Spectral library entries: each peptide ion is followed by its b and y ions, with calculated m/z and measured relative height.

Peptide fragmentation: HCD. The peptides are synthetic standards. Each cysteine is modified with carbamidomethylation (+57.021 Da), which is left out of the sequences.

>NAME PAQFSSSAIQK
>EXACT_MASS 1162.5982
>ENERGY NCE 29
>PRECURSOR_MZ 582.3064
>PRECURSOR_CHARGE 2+
MZ,norm. int. %,annotation
147.113,47,y1
169.097,73,b2
275.171,31,y2
297.156,100,b3
360.698,6,y7++
388.255,9,y3
444.224,24,b4
498.261,20,y9++
531.256,12,b5
546.325,10,y5
633.357,33,y6
720.389,84,y7
776.357,15,b8
867.457,96,y8
889.441,13,b9
995.516,55,y9
1066.553,43,y10

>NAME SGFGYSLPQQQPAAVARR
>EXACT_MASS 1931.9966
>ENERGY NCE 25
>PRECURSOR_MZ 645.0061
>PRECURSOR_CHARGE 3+
MZ,norm. int. %,annotation
145.061,2,b2
175.119,3,y1
292.129,9,b3
349.151,9,b4
370.730,2,y7++
434.759,1,y8++
498.789,2,y9++
512.214,6,b5
562.818,2,y10++
599.246,2,b6
611.344,100,y11++
667.886,22,y12++
711.402,85,y13++
792.934,28,y14++
821.445,68,y15++
894.979,5,y16++

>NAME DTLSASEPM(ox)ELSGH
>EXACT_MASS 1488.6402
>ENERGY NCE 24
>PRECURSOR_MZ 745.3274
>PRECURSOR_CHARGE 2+
MZ,norm. int. %,annotation
156.077,5,y1
213.098,5,y2
217.082,21,b2
300.130,13,y3
330.166,13,b3
393.676,4,y7++
413.214,5,y4
417.198,21,b4
488.235,9,b5
501.713,2,y9++
537.232,2,y10++
542.257,3,y5
575.267,7,b6
580.748,9,y11++
637.290,19,y12++
687.814,1,y13++
689.292,2,y6
704.310,7,b7
786.345,100,y7
915.388,19,y8
948.398,1,b9
1002.420,67,y9
1073.457,30,y10
1077.440,1,b10
1160.489,39,y11
1190.525,1,b11
1273.573,2,y12